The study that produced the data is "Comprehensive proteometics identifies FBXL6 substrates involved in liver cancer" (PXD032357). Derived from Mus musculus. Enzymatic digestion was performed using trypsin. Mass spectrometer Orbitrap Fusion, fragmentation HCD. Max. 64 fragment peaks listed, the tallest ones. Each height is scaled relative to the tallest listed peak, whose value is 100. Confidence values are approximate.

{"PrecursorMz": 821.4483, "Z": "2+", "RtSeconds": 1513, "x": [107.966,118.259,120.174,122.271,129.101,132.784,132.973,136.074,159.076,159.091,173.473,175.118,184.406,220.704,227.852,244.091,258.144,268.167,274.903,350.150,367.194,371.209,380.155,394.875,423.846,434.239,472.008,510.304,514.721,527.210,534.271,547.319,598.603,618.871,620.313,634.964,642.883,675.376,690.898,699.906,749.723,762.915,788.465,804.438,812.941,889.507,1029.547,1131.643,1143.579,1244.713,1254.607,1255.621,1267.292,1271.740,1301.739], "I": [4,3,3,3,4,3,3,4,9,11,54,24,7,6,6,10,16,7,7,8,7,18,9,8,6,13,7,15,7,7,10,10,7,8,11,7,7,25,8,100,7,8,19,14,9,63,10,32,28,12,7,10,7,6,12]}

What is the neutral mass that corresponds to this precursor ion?
Computed: 1640.882 Da. Method: (m/z − 1.00728) × 2.

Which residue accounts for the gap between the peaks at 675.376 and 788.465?
Peak-to-peak difference 113.089; matches leucine or isoleucine (L/I), residue mass 113.084.

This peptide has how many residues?
It has 14 residues.

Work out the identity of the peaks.
175.118 y1, 547.319 y5, 675.376 y6, 788.465 y7, 889.507 y8, 1131.643 y9, 1244.713 y10, 1301.739 y11, 699.906 y12(2+), 244.091 b2, 690.898 y12-18(2+), 380.155 b4-18, 812.941 precursor-17(2+), 268.167 int PGL, 510.304 int PGLK[+114.0429]

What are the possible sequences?
ENPGLK[+114.0429]TIQATLSR, high, 99%